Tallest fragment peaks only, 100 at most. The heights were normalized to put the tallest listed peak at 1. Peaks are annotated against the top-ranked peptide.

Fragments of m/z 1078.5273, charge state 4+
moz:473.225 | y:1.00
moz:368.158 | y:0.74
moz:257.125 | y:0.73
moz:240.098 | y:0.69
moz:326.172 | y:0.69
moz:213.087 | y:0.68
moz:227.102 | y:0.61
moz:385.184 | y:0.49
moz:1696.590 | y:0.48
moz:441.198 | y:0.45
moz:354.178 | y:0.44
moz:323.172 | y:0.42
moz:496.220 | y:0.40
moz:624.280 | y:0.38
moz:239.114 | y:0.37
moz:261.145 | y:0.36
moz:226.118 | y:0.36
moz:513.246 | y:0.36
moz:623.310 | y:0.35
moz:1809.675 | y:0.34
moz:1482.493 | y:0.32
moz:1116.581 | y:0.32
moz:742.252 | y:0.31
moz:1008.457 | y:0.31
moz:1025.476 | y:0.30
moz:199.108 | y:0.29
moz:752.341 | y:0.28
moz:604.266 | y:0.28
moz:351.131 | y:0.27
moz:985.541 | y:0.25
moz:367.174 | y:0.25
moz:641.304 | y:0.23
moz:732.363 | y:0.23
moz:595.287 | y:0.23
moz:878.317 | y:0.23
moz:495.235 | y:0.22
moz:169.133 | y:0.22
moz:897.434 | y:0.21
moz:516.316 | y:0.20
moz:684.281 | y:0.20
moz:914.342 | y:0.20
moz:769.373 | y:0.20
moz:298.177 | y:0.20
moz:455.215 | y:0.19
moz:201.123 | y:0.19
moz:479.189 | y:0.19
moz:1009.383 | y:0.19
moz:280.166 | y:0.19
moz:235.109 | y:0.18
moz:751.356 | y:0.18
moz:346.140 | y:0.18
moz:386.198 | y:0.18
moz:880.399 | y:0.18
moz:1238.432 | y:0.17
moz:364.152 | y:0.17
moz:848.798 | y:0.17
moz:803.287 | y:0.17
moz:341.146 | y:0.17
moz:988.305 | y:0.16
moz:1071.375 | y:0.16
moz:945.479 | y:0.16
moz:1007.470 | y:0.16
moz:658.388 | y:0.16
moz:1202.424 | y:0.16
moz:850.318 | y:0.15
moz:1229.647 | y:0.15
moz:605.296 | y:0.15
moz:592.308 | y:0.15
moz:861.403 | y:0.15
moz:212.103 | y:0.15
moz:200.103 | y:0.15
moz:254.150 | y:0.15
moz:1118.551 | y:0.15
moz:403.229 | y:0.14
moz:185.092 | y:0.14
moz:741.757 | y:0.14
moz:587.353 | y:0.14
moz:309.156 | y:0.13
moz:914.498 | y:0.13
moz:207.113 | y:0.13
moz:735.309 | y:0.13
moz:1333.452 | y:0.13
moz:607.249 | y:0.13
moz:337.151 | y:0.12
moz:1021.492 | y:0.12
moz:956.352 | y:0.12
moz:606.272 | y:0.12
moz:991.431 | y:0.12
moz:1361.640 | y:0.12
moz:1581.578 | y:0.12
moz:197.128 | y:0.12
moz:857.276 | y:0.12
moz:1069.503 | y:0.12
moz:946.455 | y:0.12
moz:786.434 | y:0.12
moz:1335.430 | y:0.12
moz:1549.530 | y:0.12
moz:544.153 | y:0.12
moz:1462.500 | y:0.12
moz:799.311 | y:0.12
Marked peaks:
368.158  b3-NH3
257.125  b2
240.098  b2-NH3
385.184  b3
496.220  b4-NH3
624.280  b5-NH3
239.114  b2-H2O
513.246  b4
1008.457  b8-NH3
1025.476  b8
752.341  b6-NH3
367.174  b3-H2O
641.304  b5
495.235  b4-H2O
897.434  b7
769.373  b6
751.356  b6-H2O
880.399  b7-NH3
1007.470  b8-H2O
Rank 1: QQQQQQQQQQQQQEQLYKMQHWQPVYPPPSHPQR
Assignment confidence: about even, 60%
Observed mass: 4310.080 Da

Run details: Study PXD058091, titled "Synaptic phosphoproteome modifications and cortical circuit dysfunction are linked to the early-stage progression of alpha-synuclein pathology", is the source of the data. In terms of species, the sample is from Mus musculus. Conditions of this sample: strain: C57; material: sensorimotor cortex homogenate; treatment: monomeric alpha-synuclein (control); time: 3 months post-injection; extract: phosphopeptide enrichment (PolyMAC). Enzyme used for proteolysis: trypsin. Run on Orbitrap Fusion Lumos, fragmented with HCD.